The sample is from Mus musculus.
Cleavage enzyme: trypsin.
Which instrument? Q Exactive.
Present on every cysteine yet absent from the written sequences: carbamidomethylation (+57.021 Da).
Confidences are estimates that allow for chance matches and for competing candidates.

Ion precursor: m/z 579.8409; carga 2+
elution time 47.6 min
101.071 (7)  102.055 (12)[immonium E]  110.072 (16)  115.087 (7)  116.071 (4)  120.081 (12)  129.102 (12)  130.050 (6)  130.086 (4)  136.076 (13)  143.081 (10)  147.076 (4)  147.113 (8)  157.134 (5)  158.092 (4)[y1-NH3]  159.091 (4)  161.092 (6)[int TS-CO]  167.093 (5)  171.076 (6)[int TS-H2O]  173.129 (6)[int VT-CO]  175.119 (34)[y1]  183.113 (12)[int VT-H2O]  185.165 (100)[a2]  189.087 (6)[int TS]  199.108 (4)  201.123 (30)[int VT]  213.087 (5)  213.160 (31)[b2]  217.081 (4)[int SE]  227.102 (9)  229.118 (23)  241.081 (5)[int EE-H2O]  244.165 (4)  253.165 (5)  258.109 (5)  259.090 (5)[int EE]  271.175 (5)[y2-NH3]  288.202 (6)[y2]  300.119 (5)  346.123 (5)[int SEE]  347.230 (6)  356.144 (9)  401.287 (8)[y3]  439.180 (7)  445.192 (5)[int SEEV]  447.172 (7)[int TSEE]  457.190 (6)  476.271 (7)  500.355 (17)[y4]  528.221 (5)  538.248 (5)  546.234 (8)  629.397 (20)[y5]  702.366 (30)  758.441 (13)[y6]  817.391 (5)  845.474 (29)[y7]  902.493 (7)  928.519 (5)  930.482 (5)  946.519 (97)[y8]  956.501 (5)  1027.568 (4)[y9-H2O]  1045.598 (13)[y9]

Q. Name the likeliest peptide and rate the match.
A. IVTSEEVIIR
How sure: 0.99
Probably co-isolated: IDIDPEETVK (2+, m/z 579.80): y1 at 147.113, b2 at 229.118, y3 at 347.230, y4 at 476.271, y6 at 702.366, y7 at 817.391, y8 at 930.482